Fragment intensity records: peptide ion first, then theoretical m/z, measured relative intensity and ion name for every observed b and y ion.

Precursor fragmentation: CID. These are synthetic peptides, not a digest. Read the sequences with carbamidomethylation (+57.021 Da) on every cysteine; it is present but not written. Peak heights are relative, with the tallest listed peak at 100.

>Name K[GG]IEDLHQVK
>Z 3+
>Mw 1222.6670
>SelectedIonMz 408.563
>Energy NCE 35
mass/charge | Height | ion
300.653 | 2 | b(4)++
356.229 | 19 | b(2)
425.725 | 58 | b(6)++
434.730 | 55 | y(7)++
485.272 | 4 | b(3)
489.754 | 14 | b(7)++
491.272 | 35 | y(8)++
511.299 | 45 | y(4)
539.288 | 15 | b(8)++
600.299 | 100 | b(4)
624.383 | 7 | y(5)
713.383 | 5 | b(5)
739.410 | 6 | y(6)
850.442 | 1 | b(6)
868.452 | 5 | y(7)
981.536 | 3 | y(8)

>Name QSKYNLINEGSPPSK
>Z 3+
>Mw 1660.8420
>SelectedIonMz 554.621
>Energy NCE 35
mass/charge | Height | ion
216.098 | 2 | b(2)
331.198 | 3 | y(3)
351.177 | 3 | y(7)++
367.695 | 8 | b(6)++
408.198 | 46 | y(8)++
424.237 | 27 | b(7)++
428.250 | 29 | y(4)
464.740 | 14 | y(9)++
481.259 | 12 | b(8)++
507.256 | 3 | b(4)
515.282 | 14 | y(5)
521.282 | 3 | y(10)++
545.780 | 34 | b(9)++
572.304 | 51 | y(6)
574.291 | 5 | b(10)++
578.304 | 2 | y(11)++
617.807 | 17 | b(11)++
621.299 | 3 | b(5)
659.836 | 2 | y(12)++
666.333 | 3 | b(12)++
701.346 | 32 | y(7)
714.859 | 2 | b(13)++
723.883 | 7 | y(13)++
734.383 | 25 | b(6)
758.376 | 10 | b(14)++
767.399 | 2 | y(14)++
815.389 | 100 | y(8)
847.467 | 20 | b(7)
928.473 | 5 | y(9)
961.510 | 3 | b(8)

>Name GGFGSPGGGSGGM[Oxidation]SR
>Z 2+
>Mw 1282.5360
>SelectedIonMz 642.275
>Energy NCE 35
mass/charge | Height | ion
262.151 | 2 | y(2)
319.140 | 1 | b(4)
406.172 | 18 | b(5)
409.186 | 1 | y(3)
439.693 | 35 | y(10)++
466.208 | 1 | y(4)
483.209 | 8 | y(11)++
503.225 | 6 | b(6)
523.229 | 5 | y(5)
560.246 | 3 | b(7)
585.254 | 9 | y(13)++
610.261 | 17 | y(6)
613.765 | 2 | y(14)++
617.268 | 2 | b(8)
667.283 | 5 | y(7)
674.289 | 1 | b(9)
724.304 | 6 | y(8)
761.321 | 1 | b(10)
781.326 | 7 | y(9)
878.378 | 100 | y(10)
965.411 | 5 | y(11)
1022.400 | 4 | b(13)

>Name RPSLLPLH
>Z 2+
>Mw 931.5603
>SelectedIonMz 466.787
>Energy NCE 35
mass/charge | Height | ion
156.077 | 51 | y(1)
254.161 | 3 | b(2)
269.161 | 4 | y(2)
332.711 | 5 | b(6)++
366.214 | 28 | y(3)
389.253 | 1 | b(7)++
454.277 | 6 | b(4)
479.298 | 2 | y(4)
567.361 | 47 | b(5)
664.414 | 3 | b(6)
679.414 | 2 | y(6)
776.466 | 9 | y(7)
777.498 | 100 | b(7)

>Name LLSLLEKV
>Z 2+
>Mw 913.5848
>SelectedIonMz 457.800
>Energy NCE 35
mass/charge | Height | ion
227.175 | 32 | b(2)
246.181 | 5 | y(2)
314.207 | 6 | b(3)
344.716 | 2 | y(6)++
375.224 | 8 | y(3)
399.260 | 10 | b(7)++
427.292 | 4 | b(4)
488.308 | 14 | y(4)
540.376 | 5 | b(5)
601.392 | 6 | y(5)
669.418 | 10 | b(6)
688.424 | 100 | y(6)
797.513 | 13 | b(7)
801.508 | 4 | y(7)

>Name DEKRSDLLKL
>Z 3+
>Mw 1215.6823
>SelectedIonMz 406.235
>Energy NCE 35
mass/charge | Height | ion
132.102 | 17 | y(1)
245.077 | 17 | b(2)
260.197 | 11 | y(2)
308.656 | 6 | b(5)++
366.170 | 42 | b(6)++
373.172 | 11 | b(3)
422.766 | 17 | y(7)++
479.254 | 22 | b(8)++
486.365 | 100 | y(4)
543.301 | 69 | b(9)++
551.335 | 8 | y(9)++
731.332 | 6 | b(6)
844.416 | 3 | b(7)
957.500 | 17 | b(8)

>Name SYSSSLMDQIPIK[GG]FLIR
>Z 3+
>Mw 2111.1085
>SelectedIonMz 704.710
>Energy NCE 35
mass/charge | Height | ion
251.103 | 9 | b(2)
288.203 | 2 | y(2)
338.135 | 3 | b(3)
395.750 | 3 | y(5)++
401.287 | 2 | y(3)
500.819 | 100 | y(7)++
512.199 | 1 | b(5)
548.355 | 7 | y(4)
557.361 | 7 | y(8)++
621.390 | 4 | y(9)++
625.283 | 3 | b(6)
678.904 | 17 | y(10)++
744.424 | 30 | y(11)++
756.323 | 1 | b(7)
782.887 | 1 | b(13)++
790.493 | 5 | y(5)
800.966 | 12 | y(12)++
844.482 | 21 | y(13)++
887.998 | 28 | y(14)++
903.577 | 2 | y(6)
912.964 | 2 | b(15)++
999.409 | 2 | b(9)
1000.630 | 21 | y(7)
1013.046 | 1 | y(16)++
1112.493 | 9 | b(10)
1113.714 | 7 | y(8)

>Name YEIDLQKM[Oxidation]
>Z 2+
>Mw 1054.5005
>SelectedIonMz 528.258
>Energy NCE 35
mass/charge | Height | ion
166.053 | 7 | y(1)
293.113 | 83 | b(2)
294.148 | 22 | y(2)
325.663 | 1 | y(5)++
382.205 | 5 | y(6)++
406.197 | 15 | b(3)
422.207 | 15 | y(3)
521.224 | 13 | b(4)
535.291 | 7 | y(4)
634.308 | 8 | b(5)
650.318 | 52 | y(5)
762.367 | 10 | b(6)
763.402 | 100 | y(6)
890.462 | 14 | b(7)
892.444 | 4 | y(7)

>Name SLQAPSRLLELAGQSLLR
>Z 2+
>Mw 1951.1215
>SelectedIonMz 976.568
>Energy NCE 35
mass/charge | Height | ion
288.203 | 4 | y(2)
329.182 | 4 | b(3)
400.219 | 8 | b(4)
401.287 | 4 | y(3)
488.319 | 34 | y(4)
497.272 | 2 | b(5)
548.311 | 6 | b(10)++
550.327 | 4 | y(10)++
584.304 | 6 | b(6)
604.854 | 4 | b(11)++
616.378 | 8 | y(5)
640.372 | 4 | b(12)++
673.399 | 28 | y(6)
684.920 | 8 | y(12)++
728.436 | 4 | y(13)++
732.912 | 10 | b(14)++
740.405 | 18 | b(7)
744.436 | 30 | y(7)
776.962 | 20 | y(14)++
812.481 | 26 | y(15)++
832.970 | 12 | b(16)++
853.489 | 12 | b(8)
857.520 | 100 | y(8)
876.510 | 12 | y(16)++
889.512 | 6 | b(17)++
933.052 | 44 | y(17)++
966.573 | 76 | b(9)
986.563 | 26 | y(9)
1095.616 | 88 | b(10)
1099.647 | 38 | y(10)
1208.700 | 24 | b(11)
1212.731 | 46 | y(11)
1279.737 | 34 | b(12)
1336.758 | 20 | b(13)
1464.817 | 16 | b(14)
1551.849 | 10 | b(15)
1552.917 | 6 | y(14)
1664.933 | 12 | b(16)
1778.017 | 44 | b(17)